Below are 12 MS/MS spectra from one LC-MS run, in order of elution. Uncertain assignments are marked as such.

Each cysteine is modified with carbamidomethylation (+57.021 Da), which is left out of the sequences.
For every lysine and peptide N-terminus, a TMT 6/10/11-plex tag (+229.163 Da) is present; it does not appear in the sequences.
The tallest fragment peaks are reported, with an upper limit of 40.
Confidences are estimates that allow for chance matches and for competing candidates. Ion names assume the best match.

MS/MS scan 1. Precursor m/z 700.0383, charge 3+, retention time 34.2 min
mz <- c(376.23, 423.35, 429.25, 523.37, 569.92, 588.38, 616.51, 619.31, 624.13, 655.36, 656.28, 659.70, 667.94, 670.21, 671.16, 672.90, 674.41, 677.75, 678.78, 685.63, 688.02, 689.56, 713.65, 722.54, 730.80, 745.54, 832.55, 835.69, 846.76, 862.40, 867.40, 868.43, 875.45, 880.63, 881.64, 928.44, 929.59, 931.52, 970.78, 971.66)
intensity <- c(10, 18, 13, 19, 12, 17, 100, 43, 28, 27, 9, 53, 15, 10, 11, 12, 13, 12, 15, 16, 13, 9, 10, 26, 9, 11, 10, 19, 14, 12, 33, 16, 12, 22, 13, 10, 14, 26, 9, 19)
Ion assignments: {"y1": 376.23, "y3": 588.38, "y5++": 423.35, "y7++": 523.37, "y9++": 616.51, "y11++": 722.54, "y13++": 835.69, "b2": 429.25, "b4": 655.36, "b6": 867.40, "b11++": 677.75, "b4 isotope": 656.28, "b6 isotope": 868.43}
Candidate: AQPEPDGEAETRPDK, 99%
Monoisotopic mass: 2097.0744 Da; Precursor error: +8.9 ppm; Intensity explained: 42%; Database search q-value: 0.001

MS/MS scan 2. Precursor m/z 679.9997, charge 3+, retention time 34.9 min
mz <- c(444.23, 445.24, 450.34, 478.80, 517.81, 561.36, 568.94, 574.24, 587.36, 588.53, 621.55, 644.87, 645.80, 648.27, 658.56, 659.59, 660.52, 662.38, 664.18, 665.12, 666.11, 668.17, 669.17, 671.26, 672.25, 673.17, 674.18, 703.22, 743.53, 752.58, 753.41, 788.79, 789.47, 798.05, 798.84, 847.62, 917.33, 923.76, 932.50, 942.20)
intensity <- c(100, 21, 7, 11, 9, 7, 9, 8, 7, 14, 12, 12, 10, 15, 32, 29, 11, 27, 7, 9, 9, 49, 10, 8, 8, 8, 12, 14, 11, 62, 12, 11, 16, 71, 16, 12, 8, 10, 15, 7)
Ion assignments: {"y4": 444.23, "y6": 703.22, "y11++": 561.36, "y13++": 662.38, "b4": 587.36, "b5": 658.56, "b8": 917.33, "b12++": 588.53, "b13++": 668.17, "b15++": 798.05, "b18++ or y8-H2O": 932.50, "precursor-H2O+++": 674.18, "y4 isotope": 445.24}
Candidate: ANTAAGTTGGGSCCVPTAR, 90%
Monoisotopic mass: 2036.9571 Da; Precursor error: +9.9 ppm; Intensity explained: 52%; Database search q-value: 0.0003

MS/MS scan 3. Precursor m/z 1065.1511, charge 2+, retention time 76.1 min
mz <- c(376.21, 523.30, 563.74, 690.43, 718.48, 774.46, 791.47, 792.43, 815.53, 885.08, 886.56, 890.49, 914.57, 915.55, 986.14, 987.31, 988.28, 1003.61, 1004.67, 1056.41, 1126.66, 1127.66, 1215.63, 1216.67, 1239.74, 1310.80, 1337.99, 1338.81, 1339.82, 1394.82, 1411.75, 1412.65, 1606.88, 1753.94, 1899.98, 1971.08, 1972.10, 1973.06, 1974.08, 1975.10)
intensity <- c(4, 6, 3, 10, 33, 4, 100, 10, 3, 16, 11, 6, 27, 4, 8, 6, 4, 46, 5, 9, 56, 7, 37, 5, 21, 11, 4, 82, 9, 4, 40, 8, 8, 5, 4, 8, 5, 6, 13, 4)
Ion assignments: {"y1": 376.21, "y2": 523.30, "y5": 791.47, "y6": 890.49, "y7": 1003.61, "y9": 1215.63, "y11": 1411.75, "y12++": 885.08, "b2": 718.48, "b3": 815.53, "b4": 914.57, "b6": 1126.66, "b6++": 563.74, "b7": 1239.74, "b8": 1338.81, "b11": 1606.88, "b12": 1753.94, "y5-NH3": 774.46, "y11-NH3": 1394.82, "a2": 690.43, "a4": 886.56, "a8": 1310.80, "precursor-H2O++": 1056.41, "y5 isotope": 792.43, "b4 isotope": 915.55, "y7 isotope": 1004.67, "b6 isotope": 1127.66, "y9 isotope": 1216.67, "b8 isotope": 1339.82, "y11 isotope": 1412.65}
Candidate: MKPVPDLVPGNFK, 99%
Monoisotopic mass: 2128.2687 Da; Precursor error: +8.9 ppm; Intensity explained: 91%; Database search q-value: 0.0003

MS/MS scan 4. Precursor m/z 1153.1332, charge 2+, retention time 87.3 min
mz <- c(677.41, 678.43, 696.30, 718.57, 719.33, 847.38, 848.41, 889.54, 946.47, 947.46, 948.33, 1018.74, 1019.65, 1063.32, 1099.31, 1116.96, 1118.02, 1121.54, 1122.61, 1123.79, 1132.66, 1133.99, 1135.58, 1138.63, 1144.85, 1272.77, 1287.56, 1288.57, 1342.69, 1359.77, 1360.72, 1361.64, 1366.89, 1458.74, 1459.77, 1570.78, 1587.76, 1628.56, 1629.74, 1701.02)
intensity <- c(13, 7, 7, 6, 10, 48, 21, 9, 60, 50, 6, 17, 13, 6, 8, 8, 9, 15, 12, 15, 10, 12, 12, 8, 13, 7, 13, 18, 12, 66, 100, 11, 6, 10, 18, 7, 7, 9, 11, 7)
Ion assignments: {"y4": 677.41, "y6": 889.54, "y7": 1018.74, "y10": 1359.77, "y11": 1458.74, "b4": 719.33, "b5": 847.38, "b6": 946.47, "b9": 1287.56, "y10-NH3": 1342.69, "precursor-NH3++": 1144.85, "y4 isotope": 678.43, "b5 isotope": 848.41, "y7 isotope": 1019.65}
Candidate: ECSLQVPEDELVSTLK, 90%
Monoisotopic mass: 2304.2289 Da; Precursor error: +10.0 ppm; Intensity explained: 45%; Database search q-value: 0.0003

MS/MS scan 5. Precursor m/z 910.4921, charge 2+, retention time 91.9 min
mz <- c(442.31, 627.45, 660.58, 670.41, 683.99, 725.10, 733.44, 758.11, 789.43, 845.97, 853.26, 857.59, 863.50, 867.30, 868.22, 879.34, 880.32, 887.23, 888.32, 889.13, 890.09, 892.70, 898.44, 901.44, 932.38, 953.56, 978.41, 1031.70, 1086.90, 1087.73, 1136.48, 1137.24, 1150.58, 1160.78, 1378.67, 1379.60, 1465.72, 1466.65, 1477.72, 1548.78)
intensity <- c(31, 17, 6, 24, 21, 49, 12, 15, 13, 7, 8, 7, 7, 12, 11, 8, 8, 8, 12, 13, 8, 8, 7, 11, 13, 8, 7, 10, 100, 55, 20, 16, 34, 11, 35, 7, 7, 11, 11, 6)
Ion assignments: {"y4": 442.31, "y6": 670.41, "y8": 932.38, "y9": 1031.70, "y10": 1160.78, "y13": 1477.72, "b5": 789.43, "b8": 1150.58, "b10": 1378.67, "b12": 1548.78, "precursor-H2O++": 901.44, "b10 isotope": 1379.60}
Candidate: LTSEEVFDLDGIPR, 99%
Monoisotopic mass: 1818.9566 Da; Precursor error: +7.1 ppm; Intensity explained: 31%; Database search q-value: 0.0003

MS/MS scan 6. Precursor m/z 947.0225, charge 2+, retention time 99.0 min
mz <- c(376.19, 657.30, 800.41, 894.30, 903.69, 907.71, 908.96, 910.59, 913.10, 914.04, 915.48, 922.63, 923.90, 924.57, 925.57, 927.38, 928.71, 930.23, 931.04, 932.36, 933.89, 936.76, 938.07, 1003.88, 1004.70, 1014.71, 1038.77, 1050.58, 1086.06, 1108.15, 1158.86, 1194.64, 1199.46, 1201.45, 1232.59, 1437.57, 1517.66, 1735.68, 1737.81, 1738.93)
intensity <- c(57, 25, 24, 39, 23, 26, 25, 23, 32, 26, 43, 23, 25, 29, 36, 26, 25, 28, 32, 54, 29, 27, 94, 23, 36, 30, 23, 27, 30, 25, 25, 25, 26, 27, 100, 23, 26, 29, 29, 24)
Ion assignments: {"y1": 376.19, "y9": 1194.64, "y11": 1437.57, "b8": 1201.45, "b12": 1517.66, "b6-NH3": 924.57, "precursor-H2O++": 938.07}
Candidate: LINEIEEMGGMAK, 90%
Monoisotopic mass: 1892.0153 Da; Precursor error: +8.0 ppm; Intensity explained: 22%; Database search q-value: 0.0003

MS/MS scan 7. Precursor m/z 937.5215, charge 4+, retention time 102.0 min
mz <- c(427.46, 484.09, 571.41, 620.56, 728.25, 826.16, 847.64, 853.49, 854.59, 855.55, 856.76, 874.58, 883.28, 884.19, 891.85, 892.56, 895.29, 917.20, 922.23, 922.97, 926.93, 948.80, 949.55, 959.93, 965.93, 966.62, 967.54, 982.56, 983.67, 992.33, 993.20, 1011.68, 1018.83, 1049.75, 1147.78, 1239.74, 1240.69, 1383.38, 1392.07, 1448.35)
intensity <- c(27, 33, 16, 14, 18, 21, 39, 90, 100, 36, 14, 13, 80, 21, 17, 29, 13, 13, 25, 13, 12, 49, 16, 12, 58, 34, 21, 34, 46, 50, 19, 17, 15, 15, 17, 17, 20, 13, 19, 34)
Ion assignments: {"y8": 853.49, "y8++": 427.46, "y9": 966.62, "y16++": 826.16, "y17++": 854.59, "y18++": 883.28, "y19++": 926.93, "y21++": 1018.83, "y29++": 1383.38, "b8": 982.56, "b11": 1239.74, "b11++": 620.56, "b18++": 948.80, "b19++": 992.33, "y9-NH3": 949.55, "b20-H2O++": 1011.68, "y5 or b4": 571.41, "y9 isotope": 967.54}
Candidate: AQAALQAVSAVQSGSLALSGGPSNEGTVLPGQSPVLR, 90%
Monoisotopic mass: 3746.0166 Da; Precursor error: +10.8 ppm; Intensity explained: 54%; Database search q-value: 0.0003

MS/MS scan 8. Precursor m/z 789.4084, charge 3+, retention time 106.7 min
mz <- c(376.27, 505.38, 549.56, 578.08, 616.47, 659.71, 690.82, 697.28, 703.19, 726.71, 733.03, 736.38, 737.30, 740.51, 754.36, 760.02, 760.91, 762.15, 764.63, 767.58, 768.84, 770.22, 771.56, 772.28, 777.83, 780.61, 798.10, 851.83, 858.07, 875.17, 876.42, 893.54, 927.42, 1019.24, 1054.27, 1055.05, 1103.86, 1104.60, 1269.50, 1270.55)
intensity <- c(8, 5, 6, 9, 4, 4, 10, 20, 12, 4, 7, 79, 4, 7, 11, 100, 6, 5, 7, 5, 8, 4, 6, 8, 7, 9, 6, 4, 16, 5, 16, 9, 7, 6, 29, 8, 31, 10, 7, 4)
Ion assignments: {"y8": 772.28, "y11++": 549.56, "b8": 1269.50, "b11++": 798.10, "b12++": 876.42, "b16++": 1054.27, "b17++": 1103.86, "y8-H2O": 754.36, "b8 isotope": 1270.55}
Candidate: FSEFWDLDPEVRPTSAVAA, 90%
Monoisotopic mass: 2365.1793 Da; Precursor error: +10.2 ppm; Intensity explained: 23%; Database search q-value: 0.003

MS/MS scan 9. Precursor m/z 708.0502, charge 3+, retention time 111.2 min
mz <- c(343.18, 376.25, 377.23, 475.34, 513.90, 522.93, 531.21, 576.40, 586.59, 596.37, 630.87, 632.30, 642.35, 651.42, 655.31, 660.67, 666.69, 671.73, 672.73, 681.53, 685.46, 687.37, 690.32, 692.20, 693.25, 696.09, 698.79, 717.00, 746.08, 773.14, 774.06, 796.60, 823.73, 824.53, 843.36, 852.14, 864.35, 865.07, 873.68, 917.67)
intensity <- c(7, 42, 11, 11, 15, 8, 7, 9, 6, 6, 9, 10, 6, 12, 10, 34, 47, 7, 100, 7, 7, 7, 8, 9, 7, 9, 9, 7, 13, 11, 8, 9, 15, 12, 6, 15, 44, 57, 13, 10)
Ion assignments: {"y4": 531.21, "y5": 632.30, "b11++": 746.08, "b12++": 796.60, "b14++": 917.67, "y6-H2O": 685.46, "y11-H2O++": 630.87, "b13-H2O++": 852.14}
Candidate: NVQICSIFDIATELNR, 60%

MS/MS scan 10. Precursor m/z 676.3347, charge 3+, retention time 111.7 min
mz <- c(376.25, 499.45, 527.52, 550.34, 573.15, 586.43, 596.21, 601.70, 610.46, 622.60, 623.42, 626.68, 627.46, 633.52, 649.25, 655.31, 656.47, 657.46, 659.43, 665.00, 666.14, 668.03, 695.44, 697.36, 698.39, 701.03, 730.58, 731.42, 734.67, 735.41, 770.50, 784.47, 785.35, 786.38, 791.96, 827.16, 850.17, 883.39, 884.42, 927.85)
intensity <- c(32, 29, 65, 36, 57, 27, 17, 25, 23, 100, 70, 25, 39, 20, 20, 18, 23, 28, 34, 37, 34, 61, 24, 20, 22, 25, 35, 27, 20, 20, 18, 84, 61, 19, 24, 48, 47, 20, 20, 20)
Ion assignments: {"y4": 550.34, "y5": 697.36, "y6": 784.47, "y7": 883.39, "y9++": 596.21, "b7++": 573.15, "b8++": 622.60, "b10-H2O++": 730.58}
Candidate: QMGYQCFVSFFDLR, 90%
Monoisotopic mass: 2025.9644 Da; Precursor error: +8.8 ppm; Intensity explained: 27%; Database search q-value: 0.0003

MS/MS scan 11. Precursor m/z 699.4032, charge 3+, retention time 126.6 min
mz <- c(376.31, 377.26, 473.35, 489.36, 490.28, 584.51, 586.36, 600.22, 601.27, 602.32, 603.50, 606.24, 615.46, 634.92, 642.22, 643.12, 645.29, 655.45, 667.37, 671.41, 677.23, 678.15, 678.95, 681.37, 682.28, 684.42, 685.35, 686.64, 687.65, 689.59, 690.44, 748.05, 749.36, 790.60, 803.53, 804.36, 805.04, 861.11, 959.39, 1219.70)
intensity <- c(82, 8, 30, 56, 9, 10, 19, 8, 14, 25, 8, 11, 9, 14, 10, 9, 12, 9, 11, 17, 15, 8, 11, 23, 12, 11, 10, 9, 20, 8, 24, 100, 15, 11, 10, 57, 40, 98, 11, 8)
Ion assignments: {"y1": 376.31, "y2": 489.36, "y3": 602.32, "y4": 749.36, "b4": 690.44, "b5": 803.53, "b9": 1219.70, "b11++": 748.05, "b12++": 804.36, "b13++": 861.11, "y3-H2O": 584.51, "y1 isotope": 377.26, "y2 isotope": 490.28, "y3 isotope": 603.50}
Candidate: LMESITDSLQM(ox)LIK, 99%
Monoisotopic mass: 2095.1674 Da; Precursor error: +9.7 ppm; Intensity explained: 58%; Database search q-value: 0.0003

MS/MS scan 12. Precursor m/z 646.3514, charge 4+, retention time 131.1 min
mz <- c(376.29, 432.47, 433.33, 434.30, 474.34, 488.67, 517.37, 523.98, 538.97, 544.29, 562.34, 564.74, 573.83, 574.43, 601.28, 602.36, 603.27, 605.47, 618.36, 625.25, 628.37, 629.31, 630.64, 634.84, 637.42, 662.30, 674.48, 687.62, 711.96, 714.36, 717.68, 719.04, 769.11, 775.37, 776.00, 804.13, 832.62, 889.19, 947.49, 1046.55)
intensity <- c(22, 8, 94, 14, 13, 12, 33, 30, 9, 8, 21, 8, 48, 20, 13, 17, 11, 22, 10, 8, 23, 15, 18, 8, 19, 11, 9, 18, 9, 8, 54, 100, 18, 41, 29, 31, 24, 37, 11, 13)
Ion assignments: {"y1": 376.29, "y2": 433.33, "y3": 562.34, "y8++": 517.37, "y9++": 573.83, "y10++": 630.64, "y11++": 687.62, "y12++": 769.11, "b5": 947.49, "b6": 1046.55, "b9++": 719.04, "b10++": 775.37, "b11++": 804.13, "b12++": 832.62, "b13++": 889.19, "y3-H2O": 544.29, "b6++ or b2": 523.98, "y2 isotope": 434.30}
Candidate: FFPYYVYNIIGGLDEEGK, 99%
Monoisotopic mass: 2581.3510 Da; Precursor error: +9.9 ppm; Intensity explained: 63%; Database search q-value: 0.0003

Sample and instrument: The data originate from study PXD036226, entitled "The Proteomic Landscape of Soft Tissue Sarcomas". The sample originates from Homo sapiens. Proteomic profiling of formalin-fixed paraffin-embedded tumour specimens from 321 soft tissue sarcoma patients across 11 histological subtypes, to find molecular subgroups and prognostic signatures. Samples were multiplexed with TMT 11-plex alongside a pooled reference channel and fractionated, so each run holds a mix of patients. Sample details: material: formalin-fixed paraffin-embedded tumour tissue; clinical group: soft tissue sarcoma; mixed: 10 sarcoma patient samples plus pooled reference; fraction: high-pH fraction 04. Protease used: trypsin. Measured on Orbitrap Fusion Lumos (CID). Low-resolution MS/MS; allow 0.5 m/z on fragment masses.